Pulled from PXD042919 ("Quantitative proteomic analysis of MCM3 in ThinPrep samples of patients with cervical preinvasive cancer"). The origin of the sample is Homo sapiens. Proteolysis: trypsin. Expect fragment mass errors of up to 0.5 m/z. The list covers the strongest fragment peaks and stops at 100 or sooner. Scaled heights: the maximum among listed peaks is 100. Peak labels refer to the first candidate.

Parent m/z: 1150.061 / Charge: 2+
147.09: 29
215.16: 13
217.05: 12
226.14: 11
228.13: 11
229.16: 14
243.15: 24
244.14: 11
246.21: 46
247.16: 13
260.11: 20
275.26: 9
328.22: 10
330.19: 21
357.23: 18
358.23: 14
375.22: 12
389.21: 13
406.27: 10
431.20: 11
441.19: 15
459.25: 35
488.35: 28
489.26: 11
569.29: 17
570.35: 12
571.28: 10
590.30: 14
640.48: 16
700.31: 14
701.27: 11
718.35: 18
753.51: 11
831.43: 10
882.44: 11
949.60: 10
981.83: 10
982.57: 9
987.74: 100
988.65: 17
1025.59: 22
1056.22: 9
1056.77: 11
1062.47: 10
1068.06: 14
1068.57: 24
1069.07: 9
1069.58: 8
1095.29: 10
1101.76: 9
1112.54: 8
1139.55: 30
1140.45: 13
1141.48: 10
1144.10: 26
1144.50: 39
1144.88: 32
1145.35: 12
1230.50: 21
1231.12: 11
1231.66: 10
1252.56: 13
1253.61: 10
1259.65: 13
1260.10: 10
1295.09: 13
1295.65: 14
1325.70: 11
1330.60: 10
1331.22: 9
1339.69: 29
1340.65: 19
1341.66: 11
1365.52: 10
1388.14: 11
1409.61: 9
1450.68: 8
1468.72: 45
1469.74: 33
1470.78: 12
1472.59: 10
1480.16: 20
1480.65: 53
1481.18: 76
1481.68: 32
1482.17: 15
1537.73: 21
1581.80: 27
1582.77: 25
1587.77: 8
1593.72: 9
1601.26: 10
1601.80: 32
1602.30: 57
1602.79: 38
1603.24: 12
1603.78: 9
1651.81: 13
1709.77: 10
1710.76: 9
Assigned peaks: {"147.09": "y1 +K", "275.26": "y2 +K", "406.27": "y3 +M", "569.29": "y4 +Y", "640.48": "y5 +A", "753.51": "y6 +L", "882.44": "y7 +E", "1025.59": "y8 +E[+14.0157]", "1139.55": "y9 +N", "1252.56": "y10 +L", "1339.69": "y11 +S", "1468.72": "y12 +E", "1581.80": "y13 +I", "1709.77": "y14 +Q", "217.05": "b2 +TD", "330.19": "b3 +L", "459.25": "b4 +E", "590.30": "b5 +M", "718.35": "b6 +Q", "831.43": "b7 +I", "389.21": "y3-NH3", "1450.68": "y12-H2O", "441.19": "b4-H2O", "700.31": "b6-H2O", "431.20": "a4", "1140.45": "y9 iso1", "1253.61": "y10 iso1", "1340.65": "y11 iso1", "1469.74": "y12 iso1", "1582.77": "y13 iso1", "1710.76": "y14 iso1"}
Proposed sequence: TDLEMQIESLNE[+14.0157]ELAYMKK [80%] or TDLEMQIESLNEE[+14.0157]LAYMKK [5%]
The doubt is over which residue is modified.
Observed mass: 2298.107 Da